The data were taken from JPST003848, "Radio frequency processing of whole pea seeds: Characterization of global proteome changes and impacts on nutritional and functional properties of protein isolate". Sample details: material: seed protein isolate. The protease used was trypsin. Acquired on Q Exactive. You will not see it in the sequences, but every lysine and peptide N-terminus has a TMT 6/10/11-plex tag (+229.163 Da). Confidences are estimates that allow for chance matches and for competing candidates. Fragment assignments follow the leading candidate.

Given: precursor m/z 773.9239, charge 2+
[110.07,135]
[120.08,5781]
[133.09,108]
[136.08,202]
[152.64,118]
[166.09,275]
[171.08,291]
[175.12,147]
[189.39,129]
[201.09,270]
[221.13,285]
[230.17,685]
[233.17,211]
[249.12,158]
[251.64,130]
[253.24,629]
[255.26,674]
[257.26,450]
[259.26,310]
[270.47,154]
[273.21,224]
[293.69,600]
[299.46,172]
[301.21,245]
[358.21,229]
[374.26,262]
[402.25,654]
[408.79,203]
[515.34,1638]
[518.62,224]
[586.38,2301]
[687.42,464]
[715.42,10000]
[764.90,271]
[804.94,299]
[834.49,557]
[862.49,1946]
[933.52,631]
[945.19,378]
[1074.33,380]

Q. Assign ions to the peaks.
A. y1 166.09, b1 301.21, b2 402.25, b3 515.34, b4 586.38, b5 715.42, b6 862.49, b7 933.52, a1 273.21, a2 374.26, a5 687.42, a6 834.49, internal-AE 201.09, internal-TF-CO 221.13, internal-TF 249.12, imm. F 120.08, whole tag 230.17

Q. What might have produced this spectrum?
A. ATLAEFASTFIF, 99%

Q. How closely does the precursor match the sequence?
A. The mass error is +3.3 ppm, as the calculated m/z is 773.9214.

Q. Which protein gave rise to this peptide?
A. Probable aquaporin TIP-type (KIW84_013311, A0A9D5GXV7, Pisum sativum), residues 22 to 33.